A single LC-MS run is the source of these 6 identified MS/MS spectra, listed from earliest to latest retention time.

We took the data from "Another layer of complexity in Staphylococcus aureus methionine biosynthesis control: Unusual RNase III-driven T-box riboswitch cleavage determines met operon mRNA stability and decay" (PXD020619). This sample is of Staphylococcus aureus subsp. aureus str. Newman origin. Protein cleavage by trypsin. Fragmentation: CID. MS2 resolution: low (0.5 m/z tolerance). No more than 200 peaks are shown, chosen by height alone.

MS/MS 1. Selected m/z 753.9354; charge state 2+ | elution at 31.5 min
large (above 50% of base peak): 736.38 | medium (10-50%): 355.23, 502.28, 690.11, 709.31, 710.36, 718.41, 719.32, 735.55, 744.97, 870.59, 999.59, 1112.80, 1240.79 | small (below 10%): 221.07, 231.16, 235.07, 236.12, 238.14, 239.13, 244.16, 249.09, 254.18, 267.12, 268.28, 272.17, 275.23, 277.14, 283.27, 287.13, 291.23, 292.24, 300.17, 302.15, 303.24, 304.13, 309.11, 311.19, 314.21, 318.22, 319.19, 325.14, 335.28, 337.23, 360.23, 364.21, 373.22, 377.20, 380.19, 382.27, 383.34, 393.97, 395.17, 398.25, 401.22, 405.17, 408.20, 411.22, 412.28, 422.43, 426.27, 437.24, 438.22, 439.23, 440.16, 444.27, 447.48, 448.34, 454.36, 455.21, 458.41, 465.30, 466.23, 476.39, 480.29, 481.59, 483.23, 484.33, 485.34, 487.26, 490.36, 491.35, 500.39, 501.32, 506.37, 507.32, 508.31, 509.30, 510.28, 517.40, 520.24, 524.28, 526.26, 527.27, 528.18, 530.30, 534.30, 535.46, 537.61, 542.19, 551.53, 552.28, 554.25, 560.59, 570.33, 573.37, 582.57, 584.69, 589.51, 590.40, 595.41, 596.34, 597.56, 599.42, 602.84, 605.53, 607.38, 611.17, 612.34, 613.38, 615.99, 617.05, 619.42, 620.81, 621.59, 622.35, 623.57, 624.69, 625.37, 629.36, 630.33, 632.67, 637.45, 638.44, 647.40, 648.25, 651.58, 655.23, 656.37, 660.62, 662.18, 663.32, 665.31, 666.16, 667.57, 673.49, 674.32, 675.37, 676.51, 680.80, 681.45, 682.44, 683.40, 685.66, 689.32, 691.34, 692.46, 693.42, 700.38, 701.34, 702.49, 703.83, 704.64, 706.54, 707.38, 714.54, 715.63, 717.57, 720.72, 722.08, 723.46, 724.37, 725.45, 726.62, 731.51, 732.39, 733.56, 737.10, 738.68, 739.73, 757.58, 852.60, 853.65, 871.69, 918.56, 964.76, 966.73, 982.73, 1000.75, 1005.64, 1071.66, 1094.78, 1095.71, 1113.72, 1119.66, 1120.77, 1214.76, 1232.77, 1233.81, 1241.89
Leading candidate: HEKLELPASNIKK 0.99
Elemental formula: C67H115N19O20
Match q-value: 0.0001
Species: Staphylococcus aureus
Explained peaks: {"249.09": "b_2-H2O", "267.12": "b_2", "395.17": "b_3", "490.36": "b_4-H2O", "491.35": "b_4-H2O isotope", "502.28": "y_4", "508.31": "b_4", "617.05": "b_11 2+", "637.45": "b_5", "638.44": "b_5 isotope", "685.66": "y_12 2+", "732.39": "b_6-H2O", "733.56": "b_6-H2O isotope", "744.97": "prec-H2O 2+", "870.59": "y_8", "871.69": "y_8 isotope", "918.56": "b_8", "999.59": "y_9", "1000.75": "y_9 isotope", "1005.64": "b_9", "1112.80": "y_10", "1113.72": "y_10 isotope", "1119.66": "b_10", "1120.77": "b_10 isotope", "1232.77": "b_11", "1233.81": "b_11 isotope", "1240.79": "y_11", "1241.89": "y_11 isotope"}

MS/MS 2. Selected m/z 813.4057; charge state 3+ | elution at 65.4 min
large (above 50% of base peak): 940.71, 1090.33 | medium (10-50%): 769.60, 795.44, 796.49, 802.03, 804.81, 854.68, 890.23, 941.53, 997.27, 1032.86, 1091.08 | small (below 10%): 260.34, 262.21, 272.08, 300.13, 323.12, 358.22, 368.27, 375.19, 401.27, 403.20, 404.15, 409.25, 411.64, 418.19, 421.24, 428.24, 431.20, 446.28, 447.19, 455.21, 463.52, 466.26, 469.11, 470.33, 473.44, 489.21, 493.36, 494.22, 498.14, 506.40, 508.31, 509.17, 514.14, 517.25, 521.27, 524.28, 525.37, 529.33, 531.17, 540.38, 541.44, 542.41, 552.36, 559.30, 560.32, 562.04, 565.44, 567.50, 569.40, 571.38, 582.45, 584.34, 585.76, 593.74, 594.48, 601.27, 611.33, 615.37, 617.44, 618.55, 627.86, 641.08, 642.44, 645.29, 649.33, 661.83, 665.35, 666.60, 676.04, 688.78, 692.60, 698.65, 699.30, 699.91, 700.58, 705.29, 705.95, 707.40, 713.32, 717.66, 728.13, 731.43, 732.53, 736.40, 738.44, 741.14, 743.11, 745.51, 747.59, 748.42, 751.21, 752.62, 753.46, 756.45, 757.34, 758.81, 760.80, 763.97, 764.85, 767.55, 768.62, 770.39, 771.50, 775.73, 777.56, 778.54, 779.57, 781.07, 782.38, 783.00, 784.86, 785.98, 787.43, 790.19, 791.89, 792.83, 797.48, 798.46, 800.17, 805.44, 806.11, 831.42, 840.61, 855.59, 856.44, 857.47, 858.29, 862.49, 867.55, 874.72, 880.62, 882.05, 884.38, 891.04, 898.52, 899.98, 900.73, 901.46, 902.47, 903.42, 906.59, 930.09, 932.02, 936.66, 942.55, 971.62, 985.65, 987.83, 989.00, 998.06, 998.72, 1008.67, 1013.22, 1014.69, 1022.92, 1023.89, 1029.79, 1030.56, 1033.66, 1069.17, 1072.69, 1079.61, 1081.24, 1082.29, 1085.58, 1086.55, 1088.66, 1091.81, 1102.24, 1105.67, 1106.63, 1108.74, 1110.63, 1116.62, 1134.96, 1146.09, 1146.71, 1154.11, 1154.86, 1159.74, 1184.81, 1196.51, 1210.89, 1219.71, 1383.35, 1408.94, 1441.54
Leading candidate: MQDAITAVAGASSNTNHPMLRPR 0.99
Elemental formula: C100H168N34O33S2
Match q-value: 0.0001
Species: Staphylococcus aureus
Explained peaks: {"375.19": "b_3", "446.28": "b_4", "447.19": "b_4 isotope", "559.30": "b_5", "705.29": "y_12 2+", "731.43": "b_7", "732.53": "b_7 isotope", "741.14": "y_13 2+", "752.62": "y_6-NH3", "753.46": "y_6-NH3 isotope", "763.97": "y_22-H2O 3+", "769.60": "y_6 or y_14 2+", "804.81": "y_15 2+", "854.68": "y_16 2+", "890.23": "y_17 2+", "940.71": "y_18 2+", "997.27": "y_19 2+ or b_20-H2O 2+", "1032.86": "y_20 2+", "1081.24": "y_21-H2O 2+", "1090.33": "y_21 2+"}

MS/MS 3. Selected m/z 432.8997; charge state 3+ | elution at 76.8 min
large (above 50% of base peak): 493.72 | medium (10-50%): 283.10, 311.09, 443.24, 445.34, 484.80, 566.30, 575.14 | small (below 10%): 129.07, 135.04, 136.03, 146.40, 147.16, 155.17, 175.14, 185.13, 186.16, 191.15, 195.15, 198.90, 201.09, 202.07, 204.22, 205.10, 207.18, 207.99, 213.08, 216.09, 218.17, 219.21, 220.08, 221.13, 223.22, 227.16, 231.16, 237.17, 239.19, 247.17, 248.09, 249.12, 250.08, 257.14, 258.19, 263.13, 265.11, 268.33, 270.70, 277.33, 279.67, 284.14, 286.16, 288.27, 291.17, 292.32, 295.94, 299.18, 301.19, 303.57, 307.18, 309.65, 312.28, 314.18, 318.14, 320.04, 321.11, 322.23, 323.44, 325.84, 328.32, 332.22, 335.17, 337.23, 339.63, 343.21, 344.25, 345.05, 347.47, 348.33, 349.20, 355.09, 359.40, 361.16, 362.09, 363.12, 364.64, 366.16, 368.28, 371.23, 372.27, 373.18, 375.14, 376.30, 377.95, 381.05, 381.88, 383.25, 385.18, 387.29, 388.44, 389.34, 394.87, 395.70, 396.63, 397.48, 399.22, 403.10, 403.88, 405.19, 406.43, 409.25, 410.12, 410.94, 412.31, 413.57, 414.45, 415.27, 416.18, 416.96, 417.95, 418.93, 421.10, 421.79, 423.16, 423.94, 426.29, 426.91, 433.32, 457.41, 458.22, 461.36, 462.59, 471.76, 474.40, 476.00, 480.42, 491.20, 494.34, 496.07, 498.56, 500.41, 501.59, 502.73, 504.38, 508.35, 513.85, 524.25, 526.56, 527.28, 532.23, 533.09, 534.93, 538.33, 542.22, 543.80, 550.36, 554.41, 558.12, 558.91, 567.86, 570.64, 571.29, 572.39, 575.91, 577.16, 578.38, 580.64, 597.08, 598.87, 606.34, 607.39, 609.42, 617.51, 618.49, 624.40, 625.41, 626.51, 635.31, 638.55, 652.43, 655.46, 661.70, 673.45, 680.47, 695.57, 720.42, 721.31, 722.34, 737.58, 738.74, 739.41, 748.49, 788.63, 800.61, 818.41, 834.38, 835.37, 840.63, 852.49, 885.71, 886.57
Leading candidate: FYTPDDIIGKK 0.99
Elemental formula: C61H93N13O18
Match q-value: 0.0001
Species: Staphylococcus aureus
Explained peaks: {"223.22": "y_4 2+", "279.67": "y_5 2+", "283.10": "a_2", "311.09": "b_2", "332.22": "y_3", "337.23": "y_6 2+", "394.87": "y_7 2+", "412.31": "b_3", "443.24": "y_8 2+", "445.34": "y_4", "484.80": "y_9-H2O 2+", "493.72": "y_9 2+", "566.30": "y_10-H2O 2+", "575.14": "y_10 2+", "721.31": "b_6-H2O", "722.34": "b_6-H2O isotope", "739.41": "b_6", "834.38": "b_7-H2O", "835.37": "b_7-H2O isotope"}

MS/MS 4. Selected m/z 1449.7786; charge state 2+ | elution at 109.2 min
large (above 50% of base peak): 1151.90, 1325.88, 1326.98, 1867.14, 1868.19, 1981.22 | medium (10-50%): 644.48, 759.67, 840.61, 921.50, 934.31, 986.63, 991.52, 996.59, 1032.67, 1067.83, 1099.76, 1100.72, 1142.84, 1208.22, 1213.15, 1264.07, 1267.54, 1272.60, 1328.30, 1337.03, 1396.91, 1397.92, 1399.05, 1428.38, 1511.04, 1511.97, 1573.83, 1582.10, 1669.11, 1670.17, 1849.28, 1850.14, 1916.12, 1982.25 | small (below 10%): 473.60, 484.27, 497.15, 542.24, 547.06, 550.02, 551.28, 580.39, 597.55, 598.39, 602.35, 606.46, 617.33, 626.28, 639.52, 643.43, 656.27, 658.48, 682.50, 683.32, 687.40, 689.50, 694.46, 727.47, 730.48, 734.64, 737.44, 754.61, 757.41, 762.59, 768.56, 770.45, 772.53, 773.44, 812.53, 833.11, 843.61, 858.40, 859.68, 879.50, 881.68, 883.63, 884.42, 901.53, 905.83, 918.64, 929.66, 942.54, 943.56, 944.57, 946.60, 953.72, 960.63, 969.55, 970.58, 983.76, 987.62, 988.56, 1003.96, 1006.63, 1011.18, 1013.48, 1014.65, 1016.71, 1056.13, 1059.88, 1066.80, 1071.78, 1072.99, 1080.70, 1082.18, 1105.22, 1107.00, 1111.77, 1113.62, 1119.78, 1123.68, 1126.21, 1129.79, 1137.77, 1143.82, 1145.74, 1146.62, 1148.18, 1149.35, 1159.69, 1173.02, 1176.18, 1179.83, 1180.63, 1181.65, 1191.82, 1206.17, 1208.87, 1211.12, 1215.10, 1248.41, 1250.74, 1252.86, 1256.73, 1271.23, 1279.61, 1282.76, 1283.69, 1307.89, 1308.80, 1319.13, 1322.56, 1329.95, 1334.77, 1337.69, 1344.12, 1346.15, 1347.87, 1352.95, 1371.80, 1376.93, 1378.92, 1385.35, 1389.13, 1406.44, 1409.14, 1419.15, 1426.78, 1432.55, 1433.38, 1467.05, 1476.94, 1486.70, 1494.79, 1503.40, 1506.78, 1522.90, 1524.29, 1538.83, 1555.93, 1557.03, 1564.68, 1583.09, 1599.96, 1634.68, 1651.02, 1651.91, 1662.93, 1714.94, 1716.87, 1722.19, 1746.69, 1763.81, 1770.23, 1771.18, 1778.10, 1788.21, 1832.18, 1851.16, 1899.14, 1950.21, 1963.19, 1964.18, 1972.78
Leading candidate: IIEQIGTYNPTSANAPEIKVDEALALK 0.99
Elemental formula: C129H212N32O43
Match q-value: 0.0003
Species: Staphylococcus aureus
Explained peaks: {"580.39": "b_5-NH3", "597.55": "b_5", "644.48": "y_6", "737.44": "b_7-H2O", "759.67": "y_7", "840.61": "y_8-H2O", "901.53": "b_8-NH3", "918.64": "b_8", "934.31": "y_18 2+", "986.63": "y_9", "987.62": "y_9 isotope", "1014.65": "b_9-H2O", "1032.67": "b_9", "1099.76": "y_10", "1100.72": "y_10 isotope", "1111.77": "b_10-H2O", "1129.79": "b_10", "1142.84": "y_22-H2O 2+", "1151.90": "y_22 2+", "1208.22": "y_23 2+", "1307.89": "y_12-H2O", "1308.80": "y_12-NH3", "1325.88": "y_12", "1326.98": "y_12 isotope", "1337.03": "y_25 2+", "1371.80": "b_13-NH3", "1378.92": "y_13-H2O", "1396.91": "y_13", "1397.92": "y_13 isotope", "1511.04": "y_14", "1511.97": "y_14 isotope", "1555.93": "b_15-H2O", "1557.03": "b_15-H2O isotope", "1573.83": "b_15", "1582.10": "y_15", "1583.09": "y_15 isotope", "1651.02": "y_16-H2O", "1669.11": "y_16", "1850.14": "y_18-NH3", "1851.16": "y_18-NH3 isotope", "1867.14": "y_18", "1868.19": "y_18 isotope", "1963.19": "y_19-H2O", "1981.22": "y_19", "1982.25": "y_19 isotope"}

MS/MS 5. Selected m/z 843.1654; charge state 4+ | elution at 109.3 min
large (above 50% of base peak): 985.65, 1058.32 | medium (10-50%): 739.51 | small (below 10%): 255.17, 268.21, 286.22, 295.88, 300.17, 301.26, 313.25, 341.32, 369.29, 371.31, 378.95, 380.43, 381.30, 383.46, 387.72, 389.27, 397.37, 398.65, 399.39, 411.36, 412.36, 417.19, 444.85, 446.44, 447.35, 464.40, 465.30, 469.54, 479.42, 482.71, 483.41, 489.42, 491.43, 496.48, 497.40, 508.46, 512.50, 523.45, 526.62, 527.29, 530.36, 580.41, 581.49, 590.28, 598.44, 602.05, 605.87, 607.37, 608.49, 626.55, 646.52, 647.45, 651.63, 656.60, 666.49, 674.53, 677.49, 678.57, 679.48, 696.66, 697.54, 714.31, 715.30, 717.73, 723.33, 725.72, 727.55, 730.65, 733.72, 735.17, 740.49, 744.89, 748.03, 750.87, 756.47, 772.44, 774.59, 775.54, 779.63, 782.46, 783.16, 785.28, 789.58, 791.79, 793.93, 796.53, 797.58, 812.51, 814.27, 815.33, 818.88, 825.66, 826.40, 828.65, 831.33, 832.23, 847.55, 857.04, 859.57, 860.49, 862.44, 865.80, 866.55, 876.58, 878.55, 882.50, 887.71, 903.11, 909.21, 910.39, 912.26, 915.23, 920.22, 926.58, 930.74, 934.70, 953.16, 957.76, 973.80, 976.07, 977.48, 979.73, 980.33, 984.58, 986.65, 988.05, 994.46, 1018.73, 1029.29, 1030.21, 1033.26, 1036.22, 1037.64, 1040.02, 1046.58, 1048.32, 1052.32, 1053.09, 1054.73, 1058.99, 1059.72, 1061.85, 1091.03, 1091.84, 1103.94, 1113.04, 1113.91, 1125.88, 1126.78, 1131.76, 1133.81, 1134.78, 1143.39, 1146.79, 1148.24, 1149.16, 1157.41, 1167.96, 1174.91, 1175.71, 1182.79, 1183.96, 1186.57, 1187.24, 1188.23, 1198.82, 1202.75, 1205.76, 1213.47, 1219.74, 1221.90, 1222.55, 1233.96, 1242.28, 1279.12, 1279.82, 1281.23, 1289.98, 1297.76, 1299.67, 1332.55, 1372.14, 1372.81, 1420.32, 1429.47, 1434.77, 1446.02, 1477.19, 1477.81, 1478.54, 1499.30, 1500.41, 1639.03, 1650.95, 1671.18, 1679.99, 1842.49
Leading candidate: VVSMPNWNAFEQQSEEYKESVIPSSVTKR 0.90
Elemental formula: C148H229N39O49S
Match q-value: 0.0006
Species: Staphylococcus aureus
Explained peaks: {"774.59": "y_7", "775.54": "y_7 isotope", "915.23": "y_23 3+", "985.65": "y_25 3+", "1029.29": "y_26 3+", "1058.32": "y_27 3+", "1091.03": "y_28 3+"}

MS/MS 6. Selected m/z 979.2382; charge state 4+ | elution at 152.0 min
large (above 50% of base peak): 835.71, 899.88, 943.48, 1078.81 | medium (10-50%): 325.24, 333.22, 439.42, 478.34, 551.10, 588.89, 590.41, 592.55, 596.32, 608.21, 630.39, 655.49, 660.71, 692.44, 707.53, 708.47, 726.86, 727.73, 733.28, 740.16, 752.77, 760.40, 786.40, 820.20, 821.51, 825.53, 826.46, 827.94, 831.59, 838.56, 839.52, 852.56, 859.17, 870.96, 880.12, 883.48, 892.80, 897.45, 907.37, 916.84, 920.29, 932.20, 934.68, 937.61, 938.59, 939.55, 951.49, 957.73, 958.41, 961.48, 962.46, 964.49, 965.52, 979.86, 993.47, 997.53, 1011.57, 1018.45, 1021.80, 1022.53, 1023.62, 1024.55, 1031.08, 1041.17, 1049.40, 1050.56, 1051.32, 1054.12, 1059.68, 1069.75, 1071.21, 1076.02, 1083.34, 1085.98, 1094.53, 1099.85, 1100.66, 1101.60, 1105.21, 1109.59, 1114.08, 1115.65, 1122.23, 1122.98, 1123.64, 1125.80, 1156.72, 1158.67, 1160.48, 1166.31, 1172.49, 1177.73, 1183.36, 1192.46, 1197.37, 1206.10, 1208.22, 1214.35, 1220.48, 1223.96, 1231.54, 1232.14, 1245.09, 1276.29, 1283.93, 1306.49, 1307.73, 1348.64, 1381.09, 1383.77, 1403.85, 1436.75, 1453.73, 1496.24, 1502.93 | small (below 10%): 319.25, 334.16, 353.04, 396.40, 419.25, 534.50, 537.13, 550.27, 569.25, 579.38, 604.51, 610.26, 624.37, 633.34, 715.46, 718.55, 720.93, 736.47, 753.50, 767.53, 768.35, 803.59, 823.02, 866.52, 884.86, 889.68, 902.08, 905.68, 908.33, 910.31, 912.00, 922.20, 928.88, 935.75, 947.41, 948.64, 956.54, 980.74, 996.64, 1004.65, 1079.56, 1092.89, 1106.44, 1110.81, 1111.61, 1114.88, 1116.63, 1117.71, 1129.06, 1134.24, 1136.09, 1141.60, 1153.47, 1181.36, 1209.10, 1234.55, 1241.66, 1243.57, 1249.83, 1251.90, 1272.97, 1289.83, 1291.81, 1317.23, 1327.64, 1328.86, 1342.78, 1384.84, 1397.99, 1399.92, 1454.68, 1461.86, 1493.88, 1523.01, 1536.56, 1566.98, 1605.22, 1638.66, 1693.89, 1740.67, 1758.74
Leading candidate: QAIDAGVDIIDTAVASMSGLTSQPSANSLYYALNGFPR 0.90
Elemental formula: C171H269N45O58S
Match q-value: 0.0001
Species: Staphylococcus aureus
Explained peaks: {"419.25": "y_3", "590.41": "y_5", "835.71": "y_15 2+", "866.52": "b_9-NH3", "880.12": "b_18 2+", "883.48": "b_9", "899.88": "b_19-H2O 2+ or y_16 2+", "937.61": "y_8", "938.59": "y_8 isotope", "996.64": "b_10", "1078.81": "y_20 2+", "1100.66": "y_9", "1111.61": "b_11", "1122.23": "y_21 2+", "1241.66": "b_26-H2O 2+", "1453.73": "b_15", "1454.68": "b_15 isotope", "1758.74": "b_18"}